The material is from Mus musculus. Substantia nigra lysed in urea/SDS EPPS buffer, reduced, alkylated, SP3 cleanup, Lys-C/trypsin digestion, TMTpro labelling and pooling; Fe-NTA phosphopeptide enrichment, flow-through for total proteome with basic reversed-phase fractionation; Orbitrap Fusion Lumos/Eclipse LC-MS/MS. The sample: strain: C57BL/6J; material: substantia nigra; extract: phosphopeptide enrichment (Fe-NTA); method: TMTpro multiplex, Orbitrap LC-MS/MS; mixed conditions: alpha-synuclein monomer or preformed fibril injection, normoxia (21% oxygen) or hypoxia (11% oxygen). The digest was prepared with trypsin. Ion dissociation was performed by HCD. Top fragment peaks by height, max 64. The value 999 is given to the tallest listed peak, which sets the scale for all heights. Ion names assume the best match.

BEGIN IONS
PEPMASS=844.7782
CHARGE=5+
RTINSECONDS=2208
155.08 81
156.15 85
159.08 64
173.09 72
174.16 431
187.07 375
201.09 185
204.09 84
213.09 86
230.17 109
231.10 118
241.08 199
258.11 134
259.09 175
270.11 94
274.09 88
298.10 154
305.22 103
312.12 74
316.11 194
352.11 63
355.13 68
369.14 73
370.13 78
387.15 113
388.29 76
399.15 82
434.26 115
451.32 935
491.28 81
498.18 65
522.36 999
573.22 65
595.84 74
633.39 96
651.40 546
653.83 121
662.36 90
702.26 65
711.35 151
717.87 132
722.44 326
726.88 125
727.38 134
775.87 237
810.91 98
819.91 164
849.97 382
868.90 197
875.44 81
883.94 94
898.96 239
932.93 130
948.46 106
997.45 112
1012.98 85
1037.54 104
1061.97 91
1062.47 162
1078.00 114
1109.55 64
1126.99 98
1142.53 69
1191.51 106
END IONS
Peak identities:
- y1+, 451.32
- y2+, 522.36
- y3+, 651.40
- y4+, 722.44
- y7+, 1037.54
- b1+, 434.26
- b2+, 491.28
- b6++, 653.83
- b7++, 711.35
- b8++, 775.87
- b10++, 868.90
- b11++, 932.93
- b12++, 997.45
- b13++, 1061.97
- y3-H2O+, 633.39
- b7-H3PO4++, 662.36
- b8-H3PO4++, 726.88
- b10-H3PO4++, 819.91
- b11-H3PO4++, 883.94
- b12-H3PO4++, 948.46
- b13-H3PO4++, 1012.98
- int(EG-CO), 159.08
- int(EA-CO), 173.09
- int(EG), 187.07
- int(EA), 201.09
- int(ET-H2O), 213.09
- int(ET), 231.10
- int(EE-H2O), 241.08
- int(EQ), 258.11
- int(EE), 259.09
- int(EGE-H2O), 298.10
- int(EGE), 316.11
- int(EQE-H2O), 369.14
- int(EQE), 387.15
- cleaved tag, 305.22
- b8-H3PO4++ 13C, 727.38
- b13++ 13C, 1062.47
Top candidate: [+304.2071]-EGS[+79.9663]SEK[+304.2071]DEGEQEEEEGETEAEGEGEEAEAK[+304.2071]
Chance of being right: 55%
Runners-up: [+304.2071]-EGSS[+79.9663]EK[+304.2071]DEGEQEEEEGETEAEGEGEEAEAK[+304.2071] (35%)
From protein: Neurofilament medium polypeptide (Nefm, P08553) | Taxon: Mus musculus | Neutral mass: 4218.855 Da